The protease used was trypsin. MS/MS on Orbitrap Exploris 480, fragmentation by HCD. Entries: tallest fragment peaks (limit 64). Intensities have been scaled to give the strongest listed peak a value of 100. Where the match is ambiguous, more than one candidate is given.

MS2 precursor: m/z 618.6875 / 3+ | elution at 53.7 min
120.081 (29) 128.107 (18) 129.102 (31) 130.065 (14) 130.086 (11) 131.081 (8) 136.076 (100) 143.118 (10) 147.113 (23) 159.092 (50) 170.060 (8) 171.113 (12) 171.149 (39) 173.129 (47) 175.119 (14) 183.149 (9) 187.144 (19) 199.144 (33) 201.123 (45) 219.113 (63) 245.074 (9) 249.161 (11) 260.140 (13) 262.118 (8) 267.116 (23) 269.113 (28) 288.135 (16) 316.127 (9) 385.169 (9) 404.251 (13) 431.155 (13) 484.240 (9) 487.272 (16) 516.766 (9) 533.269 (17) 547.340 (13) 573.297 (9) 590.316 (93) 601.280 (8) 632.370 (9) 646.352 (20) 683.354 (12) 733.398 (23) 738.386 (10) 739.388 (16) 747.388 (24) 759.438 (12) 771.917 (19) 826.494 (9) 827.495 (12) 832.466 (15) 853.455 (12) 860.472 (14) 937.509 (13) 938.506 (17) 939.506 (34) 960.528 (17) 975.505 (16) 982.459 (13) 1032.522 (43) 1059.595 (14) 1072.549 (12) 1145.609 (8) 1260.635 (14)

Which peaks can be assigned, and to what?
147.113 y1 +K, 547.340 y4 +PFR, 733.398 y6 +GE, 832.466 y7 +V, 960.528 y8 +Q, 1059.595 y9 +V, 771.917 y14++, 199.144 b2 +VV, 129.102 y1-H2O, 130.086 y1-NH3, 171.149 a2, 120.081 immonium F

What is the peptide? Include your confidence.
VVLPTGEVVQVGEPFRK - secure, 99%

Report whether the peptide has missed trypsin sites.
n = 1; after R16.

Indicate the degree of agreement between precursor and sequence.
The error is -0.2 ppm, given a calculated m/z of 618.6876.